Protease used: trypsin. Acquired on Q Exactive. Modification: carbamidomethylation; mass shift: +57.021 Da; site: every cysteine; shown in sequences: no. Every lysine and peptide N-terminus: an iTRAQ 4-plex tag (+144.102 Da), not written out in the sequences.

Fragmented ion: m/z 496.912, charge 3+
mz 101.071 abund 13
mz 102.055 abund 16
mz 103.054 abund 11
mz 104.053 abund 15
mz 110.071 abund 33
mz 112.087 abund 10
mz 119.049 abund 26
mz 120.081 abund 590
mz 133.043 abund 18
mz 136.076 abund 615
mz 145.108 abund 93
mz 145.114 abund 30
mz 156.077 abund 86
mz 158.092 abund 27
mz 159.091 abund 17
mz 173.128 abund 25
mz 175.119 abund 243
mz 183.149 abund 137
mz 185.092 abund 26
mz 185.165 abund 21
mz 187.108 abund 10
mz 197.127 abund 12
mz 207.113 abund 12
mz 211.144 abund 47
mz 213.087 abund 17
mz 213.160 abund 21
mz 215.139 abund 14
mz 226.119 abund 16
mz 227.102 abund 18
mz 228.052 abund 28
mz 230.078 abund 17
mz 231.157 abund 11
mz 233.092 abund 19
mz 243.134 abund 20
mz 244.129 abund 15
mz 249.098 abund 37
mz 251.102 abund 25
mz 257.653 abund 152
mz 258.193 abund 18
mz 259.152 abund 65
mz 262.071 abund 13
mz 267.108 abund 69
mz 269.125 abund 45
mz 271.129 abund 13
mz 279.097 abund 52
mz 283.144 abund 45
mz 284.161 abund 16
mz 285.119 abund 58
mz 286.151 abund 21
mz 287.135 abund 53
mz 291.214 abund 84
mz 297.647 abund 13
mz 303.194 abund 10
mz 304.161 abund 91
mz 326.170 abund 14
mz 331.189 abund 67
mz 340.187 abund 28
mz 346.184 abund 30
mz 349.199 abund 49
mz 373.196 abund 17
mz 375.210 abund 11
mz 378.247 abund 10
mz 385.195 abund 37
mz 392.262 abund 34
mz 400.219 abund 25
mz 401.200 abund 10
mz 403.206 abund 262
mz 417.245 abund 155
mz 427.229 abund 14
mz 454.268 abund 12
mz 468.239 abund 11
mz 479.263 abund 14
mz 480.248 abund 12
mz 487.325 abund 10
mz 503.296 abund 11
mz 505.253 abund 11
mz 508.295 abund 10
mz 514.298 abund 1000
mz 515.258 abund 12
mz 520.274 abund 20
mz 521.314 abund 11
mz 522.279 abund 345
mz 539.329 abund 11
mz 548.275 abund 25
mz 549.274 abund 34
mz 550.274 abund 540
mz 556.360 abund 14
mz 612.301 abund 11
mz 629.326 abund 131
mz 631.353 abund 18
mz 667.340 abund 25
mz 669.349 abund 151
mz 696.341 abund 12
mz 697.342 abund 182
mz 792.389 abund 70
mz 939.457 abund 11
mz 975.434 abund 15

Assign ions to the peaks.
[(102.055, "imm(E)"), (112.087, "imm(R-NH3)"), (120.081, "imm(F)"), (136.076, "imm(Y)"), (145.108, "intact tag"), (158.092, "y1-NH3+"), (175.119, "y1+"), (183.149, "PI-CO internal"), (185.092, "DP-CO internal"), (211.144, "PI internal"), (213.087, "DP internal"), (215.139, "IE-CO internal"), (231.157, "a1+"), (243.134, "IE internal"), (251.102, "YD-CO internal"), (257.653, "y4++"), (259.152, "b1+"), (279.097, "YD internal"), (286.151, "y2-H2O+"), (287.135, "y2-NH3+"), (304.161, "y2+"), (326.170, "DPI internal"), (340.187, "PIE internal"), (346.184, "b2+"), (375.210, "a3+"), (385.195, "b3-H2O+"), (400.219, "y3-NH3+"), (403.206, "b3+"), (417.245, "y3+"), (514.298, "y4+"), (522.279, "a4+"), (550.274, "b4+"), (612.301, "y5-NH3+"), (629.326, "y5+"), (669.349, "a5+"), (697.342, "b5+"), (792.389, "y6+"), (939.457, "y7+"), (975.434, "b7+")]

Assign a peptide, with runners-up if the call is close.
NSGFFYDPIER (0.99)

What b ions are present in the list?
b1, b2, b3, b4, b5 and b7.

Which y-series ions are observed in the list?
y1, y2, y3, y4, y5, y6 and y7.

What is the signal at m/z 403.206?
The ion observed at m/z 403.206 is b3+. It represents the first 3 residues (NSG), charge 1+.

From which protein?
Radial spoke head protein 3 homolog A (Rsph3a, Q3UFY4), residues 402 to 412 (other genes whose proteins hold it: 1).